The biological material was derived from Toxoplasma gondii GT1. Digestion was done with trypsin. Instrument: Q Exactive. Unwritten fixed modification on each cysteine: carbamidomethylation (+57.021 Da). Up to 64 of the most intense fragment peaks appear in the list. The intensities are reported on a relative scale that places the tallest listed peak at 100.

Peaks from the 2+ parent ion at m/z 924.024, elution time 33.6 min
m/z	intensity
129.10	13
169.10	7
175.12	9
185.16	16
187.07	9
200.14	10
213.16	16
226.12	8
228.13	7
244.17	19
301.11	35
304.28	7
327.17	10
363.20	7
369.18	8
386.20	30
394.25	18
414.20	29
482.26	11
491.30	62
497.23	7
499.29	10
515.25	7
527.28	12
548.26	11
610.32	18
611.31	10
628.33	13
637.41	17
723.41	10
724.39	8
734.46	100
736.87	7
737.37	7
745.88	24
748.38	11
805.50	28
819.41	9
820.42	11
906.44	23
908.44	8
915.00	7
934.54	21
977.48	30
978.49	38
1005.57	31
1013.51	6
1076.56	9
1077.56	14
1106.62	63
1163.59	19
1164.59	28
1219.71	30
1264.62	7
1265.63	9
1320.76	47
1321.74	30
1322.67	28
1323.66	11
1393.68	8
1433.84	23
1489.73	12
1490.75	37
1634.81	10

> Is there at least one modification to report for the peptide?
No, none to report.

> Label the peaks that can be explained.
244.17 (y_2 +PK) | 637.41 (y_6) | 734.46 (y_7 +P) | 805.50 (y_8 +A) | 934.54 (y_9 +E) | 1005.57 (y_10 +A) | 1106.62 (y_11 +T) | 1219.71 (y_12 +L) | 1320.76 (y_13 +T) | 1433.84 (y_14 +L) | 187.07 (b_2 +GE) | 301.11 (b_3 +N) | 414.20 (b_4 +I) | 527.28 (b_5 +L) | 628.33 (b_6 +T) | 129.10 (y_1-H2O) | 610.32 (b_6-H2O) | 723.41 (b_7-H2O) | 724.39 (b_7-NH3) | 386.20 (a_4) | 499.29 (a_5) | 169.10 (internal AP) | 200.14 (internal AK) | 228.13 (internal NI) | 363.20 (internal APPP) | 369.18 (internal AEAP) | 394.25 (internal PPAK) | 491.30 (internal PPPAK)

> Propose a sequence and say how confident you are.
GENILTLTAEAPPPAKPK, firm

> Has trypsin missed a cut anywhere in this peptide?
No.

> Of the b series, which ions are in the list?
b2, b3, b4, b5 and b6.